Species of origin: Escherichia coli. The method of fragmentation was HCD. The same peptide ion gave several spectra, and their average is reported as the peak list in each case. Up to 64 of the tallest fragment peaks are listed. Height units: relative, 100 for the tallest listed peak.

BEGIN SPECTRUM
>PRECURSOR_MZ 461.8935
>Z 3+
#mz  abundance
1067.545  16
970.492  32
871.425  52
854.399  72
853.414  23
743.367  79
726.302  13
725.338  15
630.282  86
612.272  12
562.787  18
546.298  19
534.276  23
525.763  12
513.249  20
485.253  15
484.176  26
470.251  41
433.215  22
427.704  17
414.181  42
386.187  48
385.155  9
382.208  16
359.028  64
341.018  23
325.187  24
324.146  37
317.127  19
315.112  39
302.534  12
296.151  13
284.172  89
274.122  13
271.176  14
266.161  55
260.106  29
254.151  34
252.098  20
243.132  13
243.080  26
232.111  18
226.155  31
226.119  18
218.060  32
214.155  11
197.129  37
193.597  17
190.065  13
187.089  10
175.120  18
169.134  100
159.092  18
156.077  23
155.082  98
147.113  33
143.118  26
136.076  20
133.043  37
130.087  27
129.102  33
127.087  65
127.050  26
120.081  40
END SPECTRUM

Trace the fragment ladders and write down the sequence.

Converting the precursor at m/z 461.8935 (3+) to neutral mass gives 1382.659 Da.

y series (read from the C-terminus; start 19.018, water plus a proton):
y1 147.113: +128.095 = K
y2 284.172: +137.059 = H
y3 470.251: +186.079 = W
y(n) 630.282: +160.031 = a gap that could be C + G
y(n) 743.367: +113.085 = L/I
y(n) 871.425: +128.058 = Q
y(n) 970.492: +99.067 = V
y(n) 1067.545: +97.053 = P
Last y ion to whole peptide (MH+): 316.12 = an unread stretch

b-ion series, N-terminus onward, starting at 1.007 (a proton):
b2 260.106: +259.099 = a gap that could be C + R, or M + Q
b3 317.127: +57.021 = G
b4 414.181: +97.054 = P
b5 513.249: +99.068 = V

These singly charged ions give only part of the sequence: [gap 259.099]GPVQL[gap 160.031]WHK. Each L may be isoleucine.

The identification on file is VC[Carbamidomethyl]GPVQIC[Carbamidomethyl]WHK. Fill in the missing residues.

259.099 Da is VC[Carbamidomethyl], whose residues add up to 259.099.
160.031 Da is C[Carbamidomethyl], whose residues add up to 160.031.
Whole peptide: calculated 1382.659 Da, measured 1382.659.

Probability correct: 99%
Peak identities: 284.17 = y2, 630.28 = y4, 743.37 = y5, 854.40 = y6-NH3, 266.16 = y2-H2O, 871.43 = y6, 386.19 = a4, 414.18 = b4, 470.25 = y3, 315.11 = internal C[Carbamidomethyl]GP, 133.04 = immonium C(cam), 254.15 = internal GPV, 147.11 = y1, 129.10 = y1-H2O, 970.49 = y7, 260.11 = b2, 130.09 = y1-NH3, 484.18 = internal C[Carbamidomethyl]WH, 325.19 = internal PVQ, 534.28 = y8^2+, 513.25 = b5, 317.13 = b3, 562.79 = y9^2+, 232.11 = a2, 159.09 = immonium W, 427.70 = y6-NH3^2+, 382.21 = internal GPVQ, 1067.55 = y8, 485.25 = a5, 612.27 = y4-H2O, 525.76 = y8-NH3^2+